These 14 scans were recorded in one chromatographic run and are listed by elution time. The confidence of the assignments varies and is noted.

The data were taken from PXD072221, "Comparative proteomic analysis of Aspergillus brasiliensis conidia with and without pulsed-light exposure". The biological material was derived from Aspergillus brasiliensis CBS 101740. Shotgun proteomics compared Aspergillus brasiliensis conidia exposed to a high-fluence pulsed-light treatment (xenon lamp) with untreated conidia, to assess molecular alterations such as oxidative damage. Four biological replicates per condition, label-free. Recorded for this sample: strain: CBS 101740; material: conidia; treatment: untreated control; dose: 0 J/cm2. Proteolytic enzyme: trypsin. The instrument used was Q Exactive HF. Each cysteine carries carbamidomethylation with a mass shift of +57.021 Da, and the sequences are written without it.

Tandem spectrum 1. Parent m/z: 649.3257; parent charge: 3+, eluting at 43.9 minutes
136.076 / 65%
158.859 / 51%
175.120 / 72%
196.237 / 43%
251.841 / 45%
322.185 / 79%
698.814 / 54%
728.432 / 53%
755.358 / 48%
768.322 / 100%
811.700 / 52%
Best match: IAHILANWEKYEDGER isolated at M+2 - good
Theoretical neutral mass: 1942.9537 Da | Bond coverage: 5 of 15 | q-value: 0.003
What each peak is: {"imm. Y": 136.076, "y1": 175.120, "b3": 322.185, "y11 2+": 698.814, "y12 2+": 755.358, "y6": 768.322}

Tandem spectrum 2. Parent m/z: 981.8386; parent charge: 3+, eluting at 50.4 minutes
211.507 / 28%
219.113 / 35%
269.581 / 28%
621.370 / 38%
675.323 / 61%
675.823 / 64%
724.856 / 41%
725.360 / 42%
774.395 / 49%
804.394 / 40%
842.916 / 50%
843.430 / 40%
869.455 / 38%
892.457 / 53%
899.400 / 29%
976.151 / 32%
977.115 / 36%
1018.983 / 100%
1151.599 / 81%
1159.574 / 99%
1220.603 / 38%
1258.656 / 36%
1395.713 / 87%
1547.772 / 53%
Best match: RGADLLNEHVDEVVHVTANHDALVYR isolated at M+1 - good
Theoretical neutral mass: 2941.4795 Da | Bond coverage: 8 of 25 | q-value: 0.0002
What each peak is: {"y5": 621.370, "b12 2+": 675.323, "b12 2+ isotope": 675.823, "b13 2+": 724.856, "b13 2+ isotope": 725.360, "b14 2+": 774.395, "b15 2+": 842.916, "b8": 869.455, "b16 2+": 892.457, "y10": 1159.574, "b11": 1220.603, "y11": 1258.656, "y12": 1395.713, "b14": 1547.772}

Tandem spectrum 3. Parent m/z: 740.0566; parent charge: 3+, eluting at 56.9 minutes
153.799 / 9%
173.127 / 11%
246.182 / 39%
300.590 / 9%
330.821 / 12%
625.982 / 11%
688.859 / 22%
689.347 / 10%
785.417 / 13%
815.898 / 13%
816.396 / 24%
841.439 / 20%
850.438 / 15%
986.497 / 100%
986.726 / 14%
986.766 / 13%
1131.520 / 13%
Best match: ILDLRDDGRLVAMTETGDVK isolated at M+1 - tentative
What each peak is: {"y2": 246.182, "y13 2+": 688.859, "b14 2+": 785.417, "b7": 841.439, "b18 2+": 986.497}

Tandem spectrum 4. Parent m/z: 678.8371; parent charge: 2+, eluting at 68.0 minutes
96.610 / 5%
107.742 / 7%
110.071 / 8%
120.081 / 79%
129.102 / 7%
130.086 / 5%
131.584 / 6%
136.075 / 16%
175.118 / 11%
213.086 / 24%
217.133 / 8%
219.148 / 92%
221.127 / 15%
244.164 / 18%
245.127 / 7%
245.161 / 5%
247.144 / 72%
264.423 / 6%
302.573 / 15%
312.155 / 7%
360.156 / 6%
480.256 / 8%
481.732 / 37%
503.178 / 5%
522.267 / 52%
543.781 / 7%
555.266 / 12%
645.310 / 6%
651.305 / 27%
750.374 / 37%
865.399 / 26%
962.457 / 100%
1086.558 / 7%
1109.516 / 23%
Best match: FVFPDVEPYSR isolated at M+1 - firm
Theoretical neutral mass: 1354.6558 Da | Bond coverage: 7 of 10 | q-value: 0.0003
What each peak is: {"imm. F": 120.081, "imm. Y": 136.075, "y1": 175.118, "internal PD": 213.086, "a2": 219.148, "y2-NH3": 245.127, "b2": 247.144, "internal PDV": 312.155, "internal FPD": 360.156, "y8 2+": 481.732, "y4": 522.267, "y9 2+": 555.266, "y5": 651.305, "y6": 750.374, "y7": 865.399, "y8": 962.457, "y9": 1109.516}

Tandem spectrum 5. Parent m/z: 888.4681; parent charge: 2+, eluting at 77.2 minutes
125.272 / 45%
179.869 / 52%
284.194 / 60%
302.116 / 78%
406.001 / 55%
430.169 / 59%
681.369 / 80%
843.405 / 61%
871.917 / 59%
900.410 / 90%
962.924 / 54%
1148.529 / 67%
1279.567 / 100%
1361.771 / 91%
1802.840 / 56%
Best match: VILGLMTFGPNEAEGAR isolated at M+1 - good
Theoretical neutral mass: 1773.9084 Da | Bond coverage: 4 of 16 | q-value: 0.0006
What each peak is: {"y8": 843.405, "y9": 900.410, "y11": 1148.529, "y12": 1279.567}

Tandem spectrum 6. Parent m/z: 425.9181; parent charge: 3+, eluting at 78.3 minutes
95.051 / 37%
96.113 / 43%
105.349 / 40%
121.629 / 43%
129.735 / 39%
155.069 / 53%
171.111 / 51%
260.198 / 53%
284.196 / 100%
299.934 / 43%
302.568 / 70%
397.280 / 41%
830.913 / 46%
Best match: VAILIADGFDLK isolated at M+1 - fair
What each peak is: {"b2": 171.111, "y2": 260.198, "b3": 284.196, "b4": 397.280}

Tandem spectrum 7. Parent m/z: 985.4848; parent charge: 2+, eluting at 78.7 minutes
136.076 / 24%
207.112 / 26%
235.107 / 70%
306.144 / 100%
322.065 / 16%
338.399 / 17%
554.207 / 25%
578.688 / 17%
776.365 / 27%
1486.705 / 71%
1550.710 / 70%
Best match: AYAIPGGSEEIM[+15.9949]LDLSMR isolated at M+1 - speculative; alternatively AYAIPGGSEEIMLDLSM[+15.9949]R isolated at M+1 - speculative; alternatively AYAIP[+15.9949]GGSEEIMLDLSMR isolated at M+1 - speculative
The doubt is over which residue is modified.
What each peak is for the first candidate: {"imm. Y": 136.076, "a2": 207.112, "b2": 235.107, "b3": 306.144, "y14": 1550.710}

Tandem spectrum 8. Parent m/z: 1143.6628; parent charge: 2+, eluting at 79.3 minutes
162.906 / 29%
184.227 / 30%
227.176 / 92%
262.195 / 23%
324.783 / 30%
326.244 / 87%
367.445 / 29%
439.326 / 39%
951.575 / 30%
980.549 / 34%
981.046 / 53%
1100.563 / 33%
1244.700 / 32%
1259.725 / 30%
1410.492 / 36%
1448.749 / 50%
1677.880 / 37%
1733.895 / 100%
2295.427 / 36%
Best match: ILVLLGEVGGVEEYRVIEAVK isolated at M+1 - good
Theoretical neutral mass: 2284.3042 Da | Bond coverage: 6 of 20 | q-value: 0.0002
What each peak is: {"b2": 227.176, "b3": 326.244, "b4": 439.326, "b10": 951.575, "y18 2+": 980.549, "y18 2+ isotope": 981.046, "y13": 1448.749, "y16": 1733.895}

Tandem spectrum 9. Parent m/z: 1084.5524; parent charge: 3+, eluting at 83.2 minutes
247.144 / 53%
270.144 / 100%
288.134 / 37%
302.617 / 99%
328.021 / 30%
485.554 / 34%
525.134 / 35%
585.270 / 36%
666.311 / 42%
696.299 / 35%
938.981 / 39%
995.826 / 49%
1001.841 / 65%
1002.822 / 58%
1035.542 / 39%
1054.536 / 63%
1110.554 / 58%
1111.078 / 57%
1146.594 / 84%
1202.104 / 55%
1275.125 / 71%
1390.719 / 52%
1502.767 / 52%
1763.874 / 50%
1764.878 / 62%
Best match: FVPATWEQALTEISSAQ[+0.9840]QNLQLKENEFK isolated at M+1 - speculative; alternatively FVPATWEQALTEISSAQQNLQLKENEFK isolated at M+2 - speculative; alternatively FVPATWEQ[+0.9840]ALTEISSAQQNLQLKENEFK isolated at M+1 - speculative; alternatively FVPATWEQALTEISSAQQN[+0.9840]LQLKENEFK isolated at M+1 - speculative
Either deamidation, or the instrument picked a heavier isotope.
What each peak is for the first candidate: {"b2": 247.144, "internal PAT": 270.144, "internal TW": 288.134, "internal PATWE": 585.270, "y5": 666.311, "y8": 1035.542, "y18 2+": 1054.536, "y19 2+": 1111.078, "y20 2+": 1146.594, "y21-NH3 2+": 1202.104, "y22 2+": 1275.125, "y11": 1390.719, "y26 2+": 1502.767, "y15": 1764.878}

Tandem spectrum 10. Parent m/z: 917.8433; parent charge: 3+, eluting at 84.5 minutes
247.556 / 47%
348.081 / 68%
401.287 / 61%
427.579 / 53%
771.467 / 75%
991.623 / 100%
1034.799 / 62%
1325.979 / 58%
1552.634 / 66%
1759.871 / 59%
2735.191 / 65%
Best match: LKIPAAAVQVPIGAEDEFEGVVDLLR isolated at M+2 - tentative
What each peak is: {"y3": 401.287, "y7": 771.467, "b10": 991.623}

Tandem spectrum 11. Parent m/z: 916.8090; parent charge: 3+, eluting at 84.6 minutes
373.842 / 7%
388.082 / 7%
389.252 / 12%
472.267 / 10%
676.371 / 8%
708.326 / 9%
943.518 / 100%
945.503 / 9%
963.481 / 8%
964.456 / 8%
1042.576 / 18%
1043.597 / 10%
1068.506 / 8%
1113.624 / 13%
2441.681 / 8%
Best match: LSYDEVDAAIQGTSALAVPGITADTLR isolated at M+1 - tentative
What each peak is: {"y3": 389.252, "y9 2+": 472.267, "y6": 676.371, "y9": 943.518, "y10": 1042.576, "y11": 1113.624}

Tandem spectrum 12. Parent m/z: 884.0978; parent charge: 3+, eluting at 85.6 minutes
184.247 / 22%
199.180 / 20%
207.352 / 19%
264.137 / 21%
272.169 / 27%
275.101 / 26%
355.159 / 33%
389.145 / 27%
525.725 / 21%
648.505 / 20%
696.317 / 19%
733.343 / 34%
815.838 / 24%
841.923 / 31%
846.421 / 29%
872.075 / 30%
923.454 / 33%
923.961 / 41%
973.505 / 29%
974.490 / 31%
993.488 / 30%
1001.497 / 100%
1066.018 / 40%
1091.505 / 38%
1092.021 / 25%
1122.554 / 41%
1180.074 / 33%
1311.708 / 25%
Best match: QYN[+0.9840]LEGVYGTLAELFEVNDRYR - fair; alternatively Q[+0.9840]YNLEGVYGTLAELFEVNDRYR - speculative
What each peak is for the first candidate: {"b2-NH3": 275.101, "b3-H2O": 389.145, "y14 2+": 841.923, "y15 2+": 923.454, "y15 2+ isotope": 923.961, "y17 2+": 1001.497, "y18 2+": 1066.018, "y19 2+": 1122.554, "y20 2+": 1180.074}

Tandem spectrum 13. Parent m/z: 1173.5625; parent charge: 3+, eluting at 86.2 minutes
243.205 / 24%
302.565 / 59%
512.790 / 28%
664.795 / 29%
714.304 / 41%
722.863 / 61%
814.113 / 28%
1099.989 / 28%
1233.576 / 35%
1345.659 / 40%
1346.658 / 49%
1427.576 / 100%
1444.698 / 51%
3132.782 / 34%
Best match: VPTTSGLFGEGEGLVIAASGVFPGELSCENCYAK isolated at M+2 - tentative
What each peak is: {"y12 2+": 714.304, "b14": 1345.659, "b14 isotope": 1346.658, "y12": 1427.576}

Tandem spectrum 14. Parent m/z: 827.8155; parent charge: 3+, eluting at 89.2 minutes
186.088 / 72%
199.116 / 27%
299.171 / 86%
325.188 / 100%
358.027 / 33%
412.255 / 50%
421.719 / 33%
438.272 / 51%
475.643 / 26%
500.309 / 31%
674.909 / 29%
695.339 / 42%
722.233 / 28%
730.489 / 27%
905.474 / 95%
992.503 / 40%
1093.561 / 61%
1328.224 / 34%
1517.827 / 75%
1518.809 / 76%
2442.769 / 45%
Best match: ANIILPNLIPTLLTSPISTFNAR isolated at M+2 - good
Theoretical neutral mass: 2478.4210 Da | Bond coverage: 8 of 22 | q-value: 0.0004
What each peak is: {"b2": 186.088, "b3": 299.171, "internal LPN": 325.188, "b4": 412.255, "internal ILPN": 438.272, "y6": 695.339, "y8": 905.474, "y9": 992.503, "y10": 1093.561, "y14": 1517.827}